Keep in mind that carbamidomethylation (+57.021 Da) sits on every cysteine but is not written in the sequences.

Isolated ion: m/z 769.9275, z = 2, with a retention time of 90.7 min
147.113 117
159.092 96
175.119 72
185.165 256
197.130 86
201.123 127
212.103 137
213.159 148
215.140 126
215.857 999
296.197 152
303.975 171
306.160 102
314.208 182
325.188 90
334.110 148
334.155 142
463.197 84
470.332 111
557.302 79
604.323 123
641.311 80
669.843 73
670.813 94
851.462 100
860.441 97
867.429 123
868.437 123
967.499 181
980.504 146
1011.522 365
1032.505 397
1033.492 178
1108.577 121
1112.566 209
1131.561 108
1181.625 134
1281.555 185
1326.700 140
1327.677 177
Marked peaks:
147.113	y1
1011.522	y8
1112.566	y9
1326.700	y11
213.159	b2
314.208	b3
296.197	b3-18
185.165	a2
Top hit: IVTLTPFYTIENK
Chance of being right: 0.99
Mods: none
Calculated mass: 1537.8392 Da
Mass error: +0.8 ppm
Matched intensity: 24%
From protein: Vacuolar protein sorting 13 homolog C (VPS13C, E1BPX1)
Taxon: Bos taurus
Precursor neutral mass: 1537.840 Da

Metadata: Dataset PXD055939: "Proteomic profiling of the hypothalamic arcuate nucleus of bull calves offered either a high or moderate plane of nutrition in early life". The origin of the sample is Bos taurus. Experimental condition: material: hypothalamic arcuate nucleus. The peptides result from digestion with trypsin. How were the spectra acquired? On Q Exactive HF, using HCD.